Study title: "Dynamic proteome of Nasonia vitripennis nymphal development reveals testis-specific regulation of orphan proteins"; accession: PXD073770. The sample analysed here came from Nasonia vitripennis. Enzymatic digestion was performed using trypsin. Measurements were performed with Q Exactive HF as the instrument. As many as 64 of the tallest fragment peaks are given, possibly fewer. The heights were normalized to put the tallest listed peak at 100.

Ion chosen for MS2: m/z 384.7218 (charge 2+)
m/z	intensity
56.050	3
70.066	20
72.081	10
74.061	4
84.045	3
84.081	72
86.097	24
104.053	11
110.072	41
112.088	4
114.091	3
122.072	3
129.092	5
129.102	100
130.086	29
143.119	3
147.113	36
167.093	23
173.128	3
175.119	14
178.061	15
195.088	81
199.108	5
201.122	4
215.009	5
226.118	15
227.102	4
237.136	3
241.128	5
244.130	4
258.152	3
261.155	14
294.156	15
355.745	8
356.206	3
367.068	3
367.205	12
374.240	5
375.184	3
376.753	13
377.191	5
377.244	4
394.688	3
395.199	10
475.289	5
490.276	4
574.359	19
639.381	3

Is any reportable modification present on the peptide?
No, there is none to report.

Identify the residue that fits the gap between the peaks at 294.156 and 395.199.
Gap of 101.043 observed, consistent with residue mass 101.048 for threonine (T).

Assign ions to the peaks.
y1 147.113, y2 261.155, y3 374.240, y4 475.289, y5 574.359, y6^2 356.206, b2 195.088, b3 294.156, b4 395.199, y1-H2O 129.102, y1-NH3 130.086, y2-NH3 244.130, b4-H2O 377.191, b5-H2O 490.276, a2 167.093, internal VT-CO 173.128, internal VT 201.122, internal HV 237.136, immonium V 72.081, immonium T 74.061, immonium K-NH3 84.081, immonium L/I 86.097, immonium H 110.072

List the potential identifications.
GHVTLNK
Reliability: 0.99

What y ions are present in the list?
y1, y2, y3, y4, y5 and y6.

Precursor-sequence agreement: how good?
Calculated m/z: 384.7218; error: +0.1 ppm.

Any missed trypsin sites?
No, none.